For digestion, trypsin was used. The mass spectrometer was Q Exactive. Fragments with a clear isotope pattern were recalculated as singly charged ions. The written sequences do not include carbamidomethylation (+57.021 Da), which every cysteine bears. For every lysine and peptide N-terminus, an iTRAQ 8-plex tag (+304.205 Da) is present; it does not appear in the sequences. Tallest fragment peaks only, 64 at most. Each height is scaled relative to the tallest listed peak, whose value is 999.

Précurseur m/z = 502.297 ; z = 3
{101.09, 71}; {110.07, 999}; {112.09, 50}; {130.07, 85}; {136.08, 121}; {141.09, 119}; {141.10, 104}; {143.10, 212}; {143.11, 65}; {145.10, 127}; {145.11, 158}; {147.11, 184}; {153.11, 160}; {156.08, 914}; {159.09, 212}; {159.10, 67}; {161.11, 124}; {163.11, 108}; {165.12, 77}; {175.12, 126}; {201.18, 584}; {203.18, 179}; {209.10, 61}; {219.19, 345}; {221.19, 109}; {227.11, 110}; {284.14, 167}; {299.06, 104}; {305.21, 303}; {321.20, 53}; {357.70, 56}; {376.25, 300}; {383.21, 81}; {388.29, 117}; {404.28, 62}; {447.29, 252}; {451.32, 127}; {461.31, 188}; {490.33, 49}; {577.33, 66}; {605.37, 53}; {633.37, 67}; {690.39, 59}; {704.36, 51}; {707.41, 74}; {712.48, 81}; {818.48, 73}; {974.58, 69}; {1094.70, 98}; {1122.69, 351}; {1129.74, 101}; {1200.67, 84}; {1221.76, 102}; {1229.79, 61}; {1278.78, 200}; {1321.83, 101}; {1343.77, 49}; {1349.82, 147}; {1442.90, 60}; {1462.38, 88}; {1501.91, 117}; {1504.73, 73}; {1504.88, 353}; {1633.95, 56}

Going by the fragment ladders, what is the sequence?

A neutral mass of 1503.869 Da follows from the precursor at m/z 502.297 with charge 3+.

y series, read from the C-terminus, beginning at water plus a proton (19.018):
y1 156.08: +137.06 = H
y2 227.11: +71.03 = A
y3 284.14: +57.03 = G
y4 383.21: +99.07 = V
Last y -> MH+ (whole peptide): 1121.67 = an unread stretch

In the b series, reading runs from the N-terminus and begins at a proton (1.007):
b1 376.25: +375.24 = A with the terminal +304.21
b2 447.29: +71.04 = A
b3 633.37: +186.08 = W
b4 690.39: +57.02 = G
b5 1122.69: +432.30 = K(+304.21)
b6 1221.76: +99.07 = V
b7 1278.78: +57.02 = G
b8 1349.82: +71.04 = A
Remaining mass between the last b ion and MH+ - H2O: 137.05 = H

matched_peptide = AAWGKVGAH; calculated_mass = 1503.877 Da.

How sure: 99%
Ions assigned: immonium H 110.07, y1 156.08, immonium W 159.09, y2-H2O 209.10, y2 227.11, y3 284.14, whole tag 305.21, b1 376.25, y4 383.21, b2 447.29, a3 605.37, b3 633.37, b4 690.39, a5 1094.70, b5 1122.69, b6 1221.76, b7 1278.78, a8 1321.83, b8 1349.82, prec 1504.88